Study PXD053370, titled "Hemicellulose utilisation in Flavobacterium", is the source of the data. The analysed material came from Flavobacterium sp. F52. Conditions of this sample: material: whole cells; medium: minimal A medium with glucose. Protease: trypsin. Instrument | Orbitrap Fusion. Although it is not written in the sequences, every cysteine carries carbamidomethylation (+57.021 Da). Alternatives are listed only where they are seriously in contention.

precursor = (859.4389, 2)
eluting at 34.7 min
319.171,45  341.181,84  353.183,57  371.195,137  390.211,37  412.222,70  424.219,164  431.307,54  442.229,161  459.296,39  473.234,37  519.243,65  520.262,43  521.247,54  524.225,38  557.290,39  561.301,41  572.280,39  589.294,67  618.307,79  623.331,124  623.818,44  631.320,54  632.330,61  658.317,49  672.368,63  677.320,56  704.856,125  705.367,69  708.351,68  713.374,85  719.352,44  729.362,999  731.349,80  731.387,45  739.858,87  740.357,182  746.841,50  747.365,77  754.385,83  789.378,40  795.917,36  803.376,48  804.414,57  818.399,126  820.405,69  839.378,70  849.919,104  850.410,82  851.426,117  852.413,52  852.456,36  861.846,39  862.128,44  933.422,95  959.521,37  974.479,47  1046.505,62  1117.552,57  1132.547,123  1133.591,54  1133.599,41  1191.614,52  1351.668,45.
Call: FLPDKAIDALDEAGSR
P(correct): 0.99
Other contenders: n/a
PTMs: none
Elemental formula: C75H120N20O26
Theoretical neutral mass: 1716.8683 Da
Explained intensity: 38%
Bond coverage: 10 of 15
Neutral mass: 1716.863 Da
Fragment ions:
319.171,y_3
341.181,internal-PDK
390.211,y_4
442.229,b_8-NH3++
473.234,b_4
519.243,y_5
623.331,y_12++
672.368,b_6
729.362,y_14++
747.365,y_7
818.399,y_8
933.422,y_9
1046.505,y_10
1117.552,y_11